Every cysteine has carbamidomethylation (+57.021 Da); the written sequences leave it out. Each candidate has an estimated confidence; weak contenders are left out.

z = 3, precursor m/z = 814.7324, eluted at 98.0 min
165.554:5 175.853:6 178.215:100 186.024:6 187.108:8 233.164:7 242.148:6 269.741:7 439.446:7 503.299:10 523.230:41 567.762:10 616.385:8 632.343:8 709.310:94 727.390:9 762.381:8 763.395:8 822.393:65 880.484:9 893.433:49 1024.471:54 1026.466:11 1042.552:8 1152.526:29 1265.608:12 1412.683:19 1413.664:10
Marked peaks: 187.108 b2, 242.148 int(LQ), 503.299 int(LK[GG]F), 523.230 y4, 567.762 y9-H2O(2+), 616.385 int(LK[GG]FL), 632.343 int(ELK[GG]F), 709.310 y5, 822.393 y6, 893.433 y7, 1024.471 y8, 1152.526 y9, 1265.608 y10, 1412.683 y11
Proposed peptide: VSTEEELK[GG]FLQMALWSCTR
Est. probability: 99%
PTMs: a diglycine remnant of ubiquitin on K8; Chemical formula: C106H168N28O34S2; Error: +1.4 ppm; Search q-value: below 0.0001; Source protein: E3 ubiquitin-protein ligase RNF213 (RNF213, Q63HN8); Observed mass: 2441.175 Da; Order not shown by the fragments: V1-S2, T3-K8, S16-R19

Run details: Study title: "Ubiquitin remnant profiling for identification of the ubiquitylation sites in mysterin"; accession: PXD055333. The sample under study is from Homo sapiens. Experimental condition: strain: HEK293T; material: cells; genotype: mysterin RING finger and RZ finger mutant (H4014N/H4509A) overexpression; extract: K-ε-GG ubiquitin remnant peptide enrichment. Digest: trypsin. Fragmentation: HCD; instrument: Orbitrap Fusion Lumos.